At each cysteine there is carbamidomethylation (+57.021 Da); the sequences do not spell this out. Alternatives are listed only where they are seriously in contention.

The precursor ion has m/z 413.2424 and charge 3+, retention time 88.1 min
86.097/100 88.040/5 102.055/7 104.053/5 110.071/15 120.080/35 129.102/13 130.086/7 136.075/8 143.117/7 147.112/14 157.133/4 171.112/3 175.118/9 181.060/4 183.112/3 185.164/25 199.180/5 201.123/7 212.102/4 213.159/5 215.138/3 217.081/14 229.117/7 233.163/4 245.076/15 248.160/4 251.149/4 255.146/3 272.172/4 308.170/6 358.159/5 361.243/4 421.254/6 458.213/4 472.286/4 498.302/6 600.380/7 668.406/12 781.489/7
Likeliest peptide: VLDELGIHLTK - confident, 99%
Molecular formula: C56H96N14O17 | Precursor error: -1.9 ppm | Intensity explained: 74% | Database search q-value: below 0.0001 | Source protein: 116 kDa U5 small nuclear ribonucleoprotein component (EFTUD2, A0A671W2B2) | Position in protein: 394-404 | Species: Sparus aurata | Order not fixed by the main ion series: V1-L2, D3-E4, G6-I7
Peak identities: 86.097: imm L/I | 185.164: a2 | 110.071: imm H | 245.076: internal-DE | 147.112: y1 | 217.081: internal-DE-CO | 129.102: y1-H2O | 668.406: y6 | 781.489: y7 | 229.117: internal-LD | 102.055: imm E | 130.086: y1-NH3 | 201.123: internal-LD-CO | 143.117: internal-LG-CO | 498.302: y4 | 308.170: internal-GIH | 421.254: internal-LGIH | 358.159: internal-LDE | 88.040: imm D | 213.159: b2 | 251.149: internal-IH | 248.160: y2 | 361.243: y3 | 215.138: internal-LT | 171.112: internal-LG

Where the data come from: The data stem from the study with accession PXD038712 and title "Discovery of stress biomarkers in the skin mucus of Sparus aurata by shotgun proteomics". The sample material stems from Sparus aurata. Sample conditions: material: skin mucus; treatment: hypoxia. The sample was digested using trypsin. Acquisition instrument: Q Exactive.